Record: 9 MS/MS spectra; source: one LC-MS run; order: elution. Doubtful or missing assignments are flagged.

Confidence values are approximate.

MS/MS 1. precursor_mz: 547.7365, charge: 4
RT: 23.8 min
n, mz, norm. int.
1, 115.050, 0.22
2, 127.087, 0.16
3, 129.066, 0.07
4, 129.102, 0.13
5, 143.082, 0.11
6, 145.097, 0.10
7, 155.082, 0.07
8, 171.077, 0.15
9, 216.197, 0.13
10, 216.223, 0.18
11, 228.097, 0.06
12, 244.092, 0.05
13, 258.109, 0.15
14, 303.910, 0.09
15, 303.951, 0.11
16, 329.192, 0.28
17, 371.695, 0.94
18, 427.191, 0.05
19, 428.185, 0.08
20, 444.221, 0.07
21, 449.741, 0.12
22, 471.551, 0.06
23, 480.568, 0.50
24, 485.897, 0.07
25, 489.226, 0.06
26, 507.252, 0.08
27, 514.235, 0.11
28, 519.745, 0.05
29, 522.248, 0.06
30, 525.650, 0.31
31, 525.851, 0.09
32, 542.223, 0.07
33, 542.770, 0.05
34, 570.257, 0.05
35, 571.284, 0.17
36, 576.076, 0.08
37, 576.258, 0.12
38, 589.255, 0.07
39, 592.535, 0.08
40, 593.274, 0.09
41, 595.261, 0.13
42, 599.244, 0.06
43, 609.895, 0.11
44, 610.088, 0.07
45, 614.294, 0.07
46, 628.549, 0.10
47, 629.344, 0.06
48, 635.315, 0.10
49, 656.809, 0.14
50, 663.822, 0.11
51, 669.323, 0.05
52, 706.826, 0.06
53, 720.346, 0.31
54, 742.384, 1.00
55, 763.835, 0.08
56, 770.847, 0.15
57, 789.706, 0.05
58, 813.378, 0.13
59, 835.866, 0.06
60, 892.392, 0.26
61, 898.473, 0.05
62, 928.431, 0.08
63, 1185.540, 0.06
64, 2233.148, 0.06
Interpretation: unknown

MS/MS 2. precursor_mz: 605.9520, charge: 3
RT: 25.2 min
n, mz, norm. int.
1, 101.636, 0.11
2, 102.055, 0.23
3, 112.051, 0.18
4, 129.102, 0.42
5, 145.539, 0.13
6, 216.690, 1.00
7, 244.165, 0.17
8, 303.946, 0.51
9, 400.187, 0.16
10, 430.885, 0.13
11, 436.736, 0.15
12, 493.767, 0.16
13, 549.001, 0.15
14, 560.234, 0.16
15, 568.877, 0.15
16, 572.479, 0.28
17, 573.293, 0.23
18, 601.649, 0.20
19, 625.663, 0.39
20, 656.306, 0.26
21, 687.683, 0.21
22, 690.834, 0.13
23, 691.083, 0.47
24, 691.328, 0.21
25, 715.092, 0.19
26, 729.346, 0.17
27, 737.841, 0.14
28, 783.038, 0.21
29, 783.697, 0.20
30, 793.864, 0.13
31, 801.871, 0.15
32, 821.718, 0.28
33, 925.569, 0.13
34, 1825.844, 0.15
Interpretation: unidentified

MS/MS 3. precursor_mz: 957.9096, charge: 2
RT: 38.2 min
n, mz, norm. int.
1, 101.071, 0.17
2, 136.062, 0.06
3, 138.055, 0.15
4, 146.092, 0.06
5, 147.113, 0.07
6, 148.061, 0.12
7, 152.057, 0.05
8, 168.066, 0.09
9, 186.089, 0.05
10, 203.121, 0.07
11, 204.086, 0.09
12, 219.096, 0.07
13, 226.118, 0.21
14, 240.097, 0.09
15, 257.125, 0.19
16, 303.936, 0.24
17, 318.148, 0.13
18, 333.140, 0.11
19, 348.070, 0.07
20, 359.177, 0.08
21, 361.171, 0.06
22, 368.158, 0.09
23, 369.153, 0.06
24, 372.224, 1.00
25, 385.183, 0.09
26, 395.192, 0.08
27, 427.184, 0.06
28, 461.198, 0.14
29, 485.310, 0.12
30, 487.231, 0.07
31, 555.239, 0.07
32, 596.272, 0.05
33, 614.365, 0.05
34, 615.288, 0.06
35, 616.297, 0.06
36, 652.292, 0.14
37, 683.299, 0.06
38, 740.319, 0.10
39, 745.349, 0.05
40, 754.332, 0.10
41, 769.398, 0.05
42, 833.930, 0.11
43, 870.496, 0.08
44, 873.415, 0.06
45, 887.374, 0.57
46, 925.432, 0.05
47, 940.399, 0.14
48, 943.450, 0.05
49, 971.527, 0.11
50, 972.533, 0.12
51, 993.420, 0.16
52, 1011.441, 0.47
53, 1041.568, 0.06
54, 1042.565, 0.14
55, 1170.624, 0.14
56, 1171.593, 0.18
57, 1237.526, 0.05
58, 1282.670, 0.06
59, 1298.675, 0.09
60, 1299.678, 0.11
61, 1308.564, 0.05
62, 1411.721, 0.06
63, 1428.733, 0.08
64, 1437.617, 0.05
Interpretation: no confident match
Some peaks fit a peptide that may have been co-isolated: VMQQQQQATQQQLPQK, charge 2, m/z 956.49; its peaks: 147.113 (y1), 359.177 (b3), 372.224 (y3), 485.310 (y4), 487.231 (b4), 615.288 (b5), 1041.568 (y9)

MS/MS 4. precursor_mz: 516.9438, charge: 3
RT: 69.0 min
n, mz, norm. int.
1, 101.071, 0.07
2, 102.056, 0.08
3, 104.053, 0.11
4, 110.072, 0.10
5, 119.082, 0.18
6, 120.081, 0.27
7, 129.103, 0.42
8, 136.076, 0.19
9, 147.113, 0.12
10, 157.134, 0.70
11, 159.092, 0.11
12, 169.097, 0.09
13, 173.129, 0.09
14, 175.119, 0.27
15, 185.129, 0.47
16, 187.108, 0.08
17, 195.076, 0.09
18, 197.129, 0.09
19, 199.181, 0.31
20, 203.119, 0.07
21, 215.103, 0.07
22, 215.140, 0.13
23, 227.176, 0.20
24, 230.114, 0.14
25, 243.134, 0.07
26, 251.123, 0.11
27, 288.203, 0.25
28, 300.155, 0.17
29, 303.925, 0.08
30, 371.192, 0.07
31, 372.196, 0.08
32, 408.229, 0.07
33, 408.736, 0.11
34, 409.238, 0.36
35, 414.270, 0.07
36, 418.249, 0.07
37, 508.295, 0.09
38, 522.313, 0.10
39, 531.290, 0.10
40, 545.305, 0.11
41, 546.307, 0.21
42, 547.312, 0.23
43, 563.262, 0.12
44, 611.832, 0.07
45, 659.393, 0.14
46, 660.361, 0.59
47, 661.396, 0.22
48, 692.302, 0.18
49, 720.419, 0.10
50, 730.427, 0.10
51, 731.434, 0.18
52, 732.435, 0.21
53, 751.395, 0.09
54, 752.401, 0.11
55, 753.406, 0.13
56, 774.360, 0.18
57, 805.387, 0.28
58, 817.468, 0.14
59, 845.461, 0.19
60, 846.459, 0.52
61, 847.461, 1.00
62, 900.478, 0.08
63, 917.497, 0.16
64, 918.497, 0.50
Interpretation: TQPALLSTFSGDRR 35%
Annotation: 101.071 (Q immonium), 120.081 (F immonium), 175.119 (y1), 230.114 (b2), 243.134 (y4-H2O(2+)), 611.832 (y11(2+)), 660.361 (y12(2+))

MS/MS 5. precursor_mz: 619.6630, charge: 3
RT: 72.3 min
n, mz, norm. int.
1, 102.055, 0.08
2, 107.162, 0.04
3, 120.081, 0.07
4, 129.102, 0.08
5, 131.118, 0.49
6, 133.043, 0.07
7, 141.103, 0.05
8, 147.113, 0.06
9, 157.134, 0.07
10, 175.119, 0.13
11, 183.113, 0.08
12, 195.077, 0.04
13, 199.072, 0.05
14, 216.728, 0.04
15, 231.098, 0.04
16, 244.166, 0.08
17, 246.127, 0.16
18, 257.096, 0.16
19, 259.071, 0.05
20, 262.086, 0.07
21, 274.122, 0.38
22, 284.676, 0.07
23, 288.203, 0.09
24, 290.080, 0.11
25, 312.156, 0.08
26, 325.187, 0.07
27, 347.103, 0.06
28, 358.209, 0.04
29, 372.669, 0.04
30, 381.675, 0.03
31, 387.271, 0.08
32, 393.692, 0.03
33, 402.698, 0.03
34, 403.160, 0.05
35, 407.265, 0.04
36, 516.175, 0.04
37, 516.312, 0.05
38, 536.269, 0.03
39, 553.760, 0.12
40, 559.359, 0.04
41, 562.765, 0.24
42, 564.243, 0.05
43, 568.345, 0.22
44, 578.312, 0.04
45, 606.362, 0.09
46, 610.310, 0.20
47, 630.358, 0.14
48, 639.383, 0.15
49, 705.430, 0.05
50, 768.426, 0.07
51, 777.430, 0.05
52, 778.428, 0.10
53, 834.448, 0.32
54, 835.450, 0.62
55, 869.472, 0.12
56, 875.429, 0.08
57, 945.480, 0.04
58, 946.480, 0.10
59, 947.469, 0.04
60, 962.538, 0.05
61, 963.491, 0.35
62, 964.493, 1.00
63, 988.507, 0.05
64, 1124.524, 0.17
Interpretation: unidentified
Some peaks fit a peptide that may have been co-isolated: LC(cam)EGFNEVLR, charge 2, m/z 618.81; its peaks: 175.119 (y1), 274.122 (b2), 288.203 (y2), 387.271 (y3), 516.312 (y4), 630.358 (y5), 777.430 (y6), 834.448 (y7), 963.491 (y8)

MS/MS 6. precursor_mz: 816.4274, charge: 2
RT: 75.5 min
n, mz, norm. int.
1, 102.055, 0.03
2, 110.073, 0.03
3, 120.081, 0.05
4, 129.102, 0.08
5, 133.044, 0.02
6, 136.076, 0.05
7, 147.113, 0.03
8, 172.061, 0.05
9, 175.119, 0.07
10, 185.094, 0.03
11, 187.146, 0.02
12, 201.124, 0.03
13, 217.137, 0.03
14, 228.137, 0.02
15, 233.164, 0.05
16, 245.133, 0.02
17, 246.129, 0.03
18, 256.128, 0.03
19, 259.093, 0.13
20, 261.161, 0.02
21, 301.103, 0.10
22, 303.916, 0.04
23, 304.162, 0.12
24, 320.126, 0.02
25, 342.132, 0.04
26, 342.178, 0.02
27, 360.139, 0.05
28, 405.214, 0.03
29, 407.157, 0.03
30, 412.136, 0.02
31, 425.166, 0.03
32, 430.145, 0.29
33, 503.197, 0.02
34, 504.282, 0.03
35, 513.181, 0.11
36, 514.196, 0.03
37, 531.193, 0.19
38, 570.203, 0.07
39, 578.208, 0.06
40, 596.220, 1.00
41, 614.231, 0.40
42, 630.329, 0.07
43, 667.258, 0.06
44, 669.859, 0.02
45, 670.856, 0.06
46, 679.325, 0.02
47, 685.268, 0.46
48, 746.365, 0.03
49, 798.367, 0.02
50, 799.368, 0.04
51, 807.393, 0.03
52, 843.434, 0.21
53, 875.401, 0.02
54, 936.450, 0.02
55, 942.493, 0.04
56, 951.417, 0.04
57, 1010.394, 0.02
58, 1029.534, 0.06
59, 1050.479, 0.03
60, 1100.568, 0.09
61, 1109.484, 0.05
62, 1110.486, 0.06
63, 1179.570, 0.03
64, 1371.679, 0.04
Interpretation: none found

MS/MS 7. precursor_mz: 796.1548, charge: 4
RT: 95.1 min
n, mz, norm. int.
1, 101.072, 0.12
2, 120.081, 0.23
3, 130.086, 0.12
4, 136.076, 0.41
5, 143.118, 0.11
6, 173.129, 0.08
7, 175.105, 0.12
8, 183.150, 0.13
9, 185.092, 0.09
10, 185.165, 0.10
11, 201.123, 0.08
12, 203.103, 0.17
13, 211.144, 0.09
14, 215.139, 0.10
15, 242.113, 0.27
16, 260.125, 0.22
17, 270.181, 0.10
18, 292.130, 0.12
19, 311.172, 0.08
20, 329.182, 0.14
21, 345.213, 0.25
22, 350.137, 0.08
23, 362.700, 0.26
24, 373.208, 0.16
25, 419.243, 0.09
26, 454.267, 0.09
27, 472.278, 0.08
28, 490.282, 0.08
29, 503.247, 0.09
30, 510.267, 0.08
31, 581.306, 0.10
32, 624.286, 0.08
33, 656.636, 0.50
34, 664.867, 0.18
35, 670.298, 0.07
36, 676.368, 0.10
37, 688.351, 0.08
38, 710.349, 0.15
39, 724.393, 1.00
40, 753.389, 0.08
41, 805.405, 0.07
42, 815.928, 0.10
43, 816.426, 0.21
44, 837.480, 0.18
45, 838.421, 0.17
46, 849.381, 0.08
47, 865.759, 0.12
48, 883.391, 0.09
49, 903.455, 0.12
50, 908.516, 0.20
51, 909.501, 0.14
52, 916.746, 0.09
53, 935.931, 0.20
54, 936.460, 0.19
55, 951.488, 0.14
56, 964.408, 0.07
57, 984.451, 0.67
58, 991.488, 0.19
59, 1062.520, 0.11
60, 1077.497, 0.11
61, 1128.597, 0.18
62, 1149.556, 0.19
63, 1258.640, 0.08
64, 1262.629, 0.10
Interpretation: unassigned

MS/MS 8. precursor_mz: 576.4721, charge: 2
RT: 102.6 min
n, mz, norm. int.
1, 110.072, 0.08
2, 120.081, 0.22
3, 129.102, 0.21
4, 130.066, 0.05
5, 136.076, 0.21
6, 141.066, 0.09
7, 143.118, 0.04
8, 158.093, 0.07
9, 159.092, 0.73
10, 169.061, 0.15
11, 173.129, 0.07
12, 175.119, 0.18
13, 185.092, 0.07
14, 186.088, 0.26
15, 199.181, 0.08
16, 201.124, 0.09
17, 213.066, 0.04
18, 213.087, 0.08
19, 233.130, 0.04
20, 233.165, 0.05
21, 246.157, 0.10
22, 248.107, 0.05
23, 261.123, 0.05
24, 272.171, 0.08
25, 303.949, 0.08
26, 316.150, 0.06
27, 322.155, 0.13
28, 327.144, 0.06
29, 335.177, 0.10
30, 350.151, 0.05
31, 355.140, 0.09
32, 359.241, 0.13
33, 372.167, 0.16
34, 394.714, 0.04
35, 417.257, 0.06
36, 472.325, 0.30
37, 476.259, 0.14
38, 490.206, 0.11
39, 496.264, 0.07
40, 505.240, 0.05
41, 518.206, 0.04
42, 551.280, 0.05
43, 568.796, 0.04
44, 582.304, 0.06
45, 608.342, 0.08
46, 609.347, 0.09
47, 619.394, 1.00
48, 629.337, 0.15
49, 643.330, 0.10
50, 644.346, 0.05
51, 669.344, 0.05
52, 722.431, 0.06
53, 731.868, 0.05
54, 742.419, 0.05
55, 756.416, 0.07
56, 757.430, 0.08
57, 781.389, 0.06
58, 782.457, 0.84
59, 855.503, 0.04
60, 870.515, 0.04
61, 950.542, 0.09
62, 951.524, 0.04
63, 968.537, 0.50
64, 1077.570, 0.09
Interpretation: no reliable match
Some peaks fit a peptide that may have been co-isolated: ANWYFLLAR, charge 2, m/z 577.31; its peaks: 175.119 (y1), 186.088 (b2), 246.157 (y2), 359.241 (y3), 372.167 (b3), 472.325 (y4), 619.394 (y5), 782.457 (y6), 968.537 (y7)

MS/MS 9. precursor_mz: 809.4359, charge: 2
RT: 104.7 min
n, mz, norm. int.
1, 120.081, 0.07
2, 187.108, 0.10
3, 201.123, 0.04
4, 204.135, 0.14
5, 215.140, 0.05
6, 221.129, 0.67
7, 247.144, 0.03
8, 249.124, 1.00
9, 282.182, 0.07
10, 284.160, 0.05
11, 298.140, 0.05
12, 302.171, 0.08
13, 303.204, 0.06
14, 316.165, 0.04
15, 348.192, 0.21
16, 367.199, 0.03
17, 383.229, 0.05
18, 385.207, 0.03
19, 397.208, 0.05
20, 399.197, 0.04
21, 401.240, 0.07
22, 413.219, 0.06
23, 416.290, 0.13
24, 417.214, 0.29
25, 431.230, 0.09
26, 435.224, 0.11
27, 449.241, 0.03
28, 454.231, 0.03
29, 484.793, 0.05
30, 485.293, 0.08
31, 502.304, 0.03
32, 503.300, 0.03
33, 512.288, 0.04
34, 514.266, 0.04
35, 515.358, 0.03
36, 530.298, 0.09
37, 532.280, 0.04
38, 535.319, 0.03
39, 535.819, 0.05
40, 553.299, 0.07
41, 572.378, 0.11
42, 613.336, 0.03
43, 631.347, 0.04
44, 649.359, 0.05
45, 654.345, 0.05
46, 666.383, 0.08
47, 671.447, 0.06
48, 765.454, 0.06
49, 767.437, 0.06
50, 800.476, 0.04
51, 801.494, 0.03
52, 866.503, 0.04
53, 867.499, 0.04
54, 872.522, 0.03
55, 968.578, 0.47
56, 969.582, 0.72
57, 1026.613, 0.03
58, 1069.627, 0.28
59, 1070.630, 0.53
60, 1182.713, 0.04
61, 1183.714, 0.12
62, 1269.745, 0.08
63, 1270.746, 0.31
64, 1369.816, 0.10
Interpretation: not identified

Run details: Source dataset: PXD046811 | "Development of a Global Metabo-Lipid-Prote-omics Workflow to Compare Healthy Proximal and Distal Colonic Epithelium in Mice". The sample was obtained from Mus musculus. Conditions of this sample: genotype: wild type; health: healthy. Peptides were generated by digestion with trypsin. MS/MS on Q Exactive HF-X, fragmentation by HCD.